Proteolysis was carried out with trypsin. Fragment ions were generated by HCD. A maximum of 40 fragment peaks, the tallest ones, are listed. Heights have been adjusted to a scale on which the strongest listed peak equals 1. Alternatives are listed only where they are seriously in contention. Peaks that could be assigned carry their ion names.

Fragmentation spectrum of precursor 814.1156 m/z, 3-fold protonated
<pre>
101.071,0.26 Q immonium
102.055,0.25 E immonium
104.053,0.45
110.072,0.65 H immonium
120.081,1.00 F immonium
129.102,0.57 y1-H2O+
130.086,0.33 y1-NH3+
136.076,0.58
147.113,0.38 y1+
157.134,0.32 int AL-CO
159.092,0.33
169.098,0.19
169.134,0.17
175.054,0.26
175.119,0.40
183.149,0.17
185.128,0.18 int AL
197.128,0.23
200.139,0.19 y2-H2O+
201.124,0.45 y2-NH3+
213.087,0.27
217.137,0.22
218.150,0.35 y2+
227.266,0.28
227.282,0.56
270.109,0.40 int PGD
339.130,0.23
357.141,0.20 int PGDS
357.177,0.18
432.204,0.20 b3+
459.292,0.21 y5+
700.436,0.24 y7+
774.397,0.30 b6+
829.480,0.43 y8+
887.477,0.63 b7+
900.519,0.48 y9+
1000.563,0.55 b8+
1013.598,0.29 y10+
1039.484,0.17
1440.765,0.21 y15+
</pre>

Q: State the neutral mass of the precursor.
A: The value is 2439.325 Da, the product of (m/z − 1.00728) and 3.

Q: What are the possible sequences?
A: FFHLTQILPGDSALAELQGAIAK, high, 99%

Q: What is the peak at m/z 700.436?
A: mz=700.436; ion=y7+; description=the last 7 residues (LQGAIAK), charge 1+